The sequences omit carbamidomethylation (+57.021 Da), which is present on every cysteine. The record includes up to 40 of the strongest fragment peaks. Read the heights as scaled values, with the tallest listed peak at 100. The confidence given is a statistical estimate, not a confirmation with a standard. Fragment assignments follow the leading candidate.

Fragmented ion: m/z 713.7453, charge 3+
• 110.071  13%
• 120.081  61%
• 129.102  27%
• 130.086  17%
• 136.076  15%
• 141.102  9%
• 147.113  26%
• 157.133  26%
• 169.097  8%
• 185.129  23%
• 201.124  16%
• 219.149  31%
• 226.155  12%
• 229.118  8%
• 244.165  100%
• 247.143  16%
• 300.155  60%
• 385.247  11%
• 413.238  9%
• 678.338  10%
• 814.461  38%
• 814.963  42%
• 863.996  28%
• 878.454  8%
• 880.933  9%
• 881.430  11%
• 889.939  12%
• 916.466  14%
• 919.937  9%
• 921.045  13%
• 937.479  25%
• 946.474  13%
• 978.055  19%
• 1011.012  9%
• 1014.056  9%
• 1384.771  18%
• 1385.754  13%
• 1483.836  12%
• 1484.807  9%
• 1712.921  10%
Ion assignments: 120.08 is immonium F, 129.10 is y1-H2O+, 130.09 is y1-NH3+, 147.11 is y1+, 157.13 is a2+, 185.13 is b2+, 201.12 is internal-LS, 226.16 is y2-H2O+, 229.12 is internal-DL, 244.17 is y2+, 300.16 is b3+, 385.25 is a4+, 413.24 is b4+, 678.34 is y6+, 814.46 is y15++, 814.96 is y15++ isotope, 864.00 is y16++, 878.45 is y8+, 978.06 is y18++
Likeliest peptide: LADLVGVRPNLLSLAFTDPK
Probability correct: 90%
Modified residues: none; Chemical formula: C98H163N25O28; Precursor error: +1.9 ppm; Cleavages seen: 8 of 19; Protein: Flavin-containing monooxygenase 5 (FMO5, P49326); Protein positions: 439-458; Organism: Homo sapiens; Measured neutral mass: 2138.214 Da

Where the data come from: The sample is from Homo sapiens. Fragmentation: HCD.